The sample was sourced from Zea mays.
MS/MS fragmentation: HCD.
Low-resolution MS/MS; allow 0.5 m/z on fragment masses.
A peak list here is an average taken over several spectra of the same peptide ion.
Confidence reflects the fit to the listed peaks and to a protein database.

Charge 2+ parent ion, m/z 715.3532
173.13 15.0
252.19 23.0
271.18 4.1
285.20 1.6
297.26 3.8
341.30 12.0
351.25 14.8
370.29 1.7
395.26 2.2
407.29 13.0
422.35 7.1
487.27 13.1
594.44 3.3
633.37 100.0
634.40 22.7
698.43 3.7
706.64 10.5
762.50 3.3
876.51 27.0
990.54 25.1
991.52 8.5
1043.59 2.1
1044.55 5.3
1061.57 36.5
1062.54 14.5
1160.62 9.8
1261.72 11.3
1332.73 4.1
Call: PATVANGSVPEMEK (0.99)
Molecular formula: C60H100N16O22S
Matched intensity: 89%
Bonds covered: 9 of 13
Residues the ladder does not order: G7-S8, P10-E11, M12-K14
Fragment matches: y3+ +MEK (407.29), y5+ +PE (633.37), y8+ +GSV (876.51), y9+ +N (990.54), y10+ +A (1061.57), y11+ +V (1160.62), y12+ +T (1261.72), y13+ +A (1332.73), b8+ (698.43), y10-H2O+ (1043.59), y10-NH3+ (1044.55), b3-H2O+ (252.19), b4-H2O+ (351.25), b5-H2O+ (422.35), b7-NH3+ (594.44), a4+ (341.30), parent-H2O++ (706.64), y5+ isotope (634.40), y9+ isotope (991.52), y10+ isotope (1062.54)